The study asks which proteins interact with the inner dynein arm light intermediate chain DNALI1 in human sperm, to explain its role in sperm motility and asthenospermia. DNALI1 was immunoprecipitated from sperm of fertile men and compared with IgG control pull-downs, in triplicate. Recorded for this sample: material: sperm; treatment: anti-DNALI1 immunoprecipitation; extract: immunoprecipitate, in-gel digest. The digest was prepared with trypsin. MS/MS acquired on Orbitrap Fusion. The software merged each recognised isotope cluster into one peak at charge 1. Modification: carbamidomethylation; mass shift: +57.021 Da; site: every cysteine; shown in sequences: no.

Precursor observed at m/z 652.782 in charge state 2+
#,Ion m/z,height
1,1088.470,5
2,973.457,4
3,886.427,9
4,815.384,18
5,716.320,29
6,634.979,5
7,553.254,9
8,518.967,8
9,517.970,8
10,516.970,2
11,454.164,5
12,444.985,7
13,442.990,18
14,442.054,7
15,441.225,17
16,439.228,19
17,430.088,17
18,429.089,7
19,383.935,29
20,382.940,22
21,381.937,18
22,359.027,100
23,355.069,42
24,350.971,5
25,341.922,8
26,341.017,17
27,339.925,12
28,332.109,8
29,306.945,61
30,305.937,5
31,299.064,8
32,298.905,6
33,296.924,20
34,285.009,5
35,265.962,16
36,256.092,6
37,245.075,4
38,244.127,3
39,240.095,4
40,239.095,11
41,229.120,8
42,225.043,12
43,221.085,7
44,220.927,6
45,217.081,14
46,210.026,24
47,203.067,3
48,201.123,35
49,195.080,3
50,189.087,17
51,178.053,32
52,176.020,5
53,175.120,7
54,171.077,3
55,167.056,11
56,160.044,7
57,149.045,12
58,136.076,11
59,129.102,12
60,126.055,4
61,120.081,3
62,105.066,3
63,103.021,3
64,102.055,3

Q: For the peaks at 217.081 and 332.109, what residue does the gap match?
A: A difference of 115.028 is observed; it matches aspartate (D), residue mass 115.027.

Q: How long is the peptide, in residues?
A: Length: 11 residues.

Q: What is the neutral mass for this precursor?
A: The expression (m/z − 1.00728) × 2 evaluates to 1303.549 Da.

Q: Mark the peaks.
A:
y5	716.32
y6	815.38
a2	189.09
b2	217.08
immonium Y	136.08
y7	886.43
y4	553.25
b3	332.11
y1	175.12
y9	1088.47
y8	973.46
immonium E	102.06
immonium F	120.08

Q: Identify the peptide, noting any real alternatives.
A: SEDSAVYFCAR, probability 0.99